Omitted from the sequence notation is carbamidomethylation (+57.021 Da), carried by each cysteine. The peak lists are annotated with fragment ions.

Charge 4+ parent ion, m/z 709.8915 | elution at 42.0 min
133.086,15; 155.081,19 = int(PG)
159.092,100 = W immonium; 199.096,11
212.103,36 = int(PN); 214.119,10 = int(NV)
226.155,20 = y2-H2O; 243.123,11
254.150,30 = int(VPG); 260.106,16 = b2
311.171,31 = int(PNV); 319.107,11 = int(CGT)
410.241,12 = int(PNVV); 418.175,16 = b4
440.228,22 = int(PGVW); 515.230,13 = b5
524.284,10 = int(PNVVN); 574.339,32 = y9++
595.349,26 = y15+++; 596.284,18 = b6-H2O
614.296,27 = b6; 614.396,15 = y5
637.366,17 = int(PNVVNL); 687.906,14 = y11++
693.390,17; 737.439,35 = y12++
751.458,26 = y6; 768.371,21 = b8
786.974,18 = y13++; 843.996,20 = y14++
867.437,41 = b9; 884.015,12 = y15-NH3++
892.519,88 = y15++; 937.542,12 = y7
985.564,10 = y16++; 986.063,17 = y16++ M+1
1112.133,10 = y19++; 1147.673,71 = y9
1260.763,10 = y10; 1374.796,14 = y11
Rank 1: VCGTPVPGVWPNVVNLPLWHTLRPK
Confidence in the match: 99%
Also possible: none
Modified residues: only the fixed ones; Error: -0.1 ppm; Observed mass: 2835.537 Da; Residues the ladder does not order: V1-C2, G3-T4, P7-G8, P17-L18, T21-K25

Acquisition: For digestion, trypsin was used. Instrument for these spectra: Orbitrap Fusion.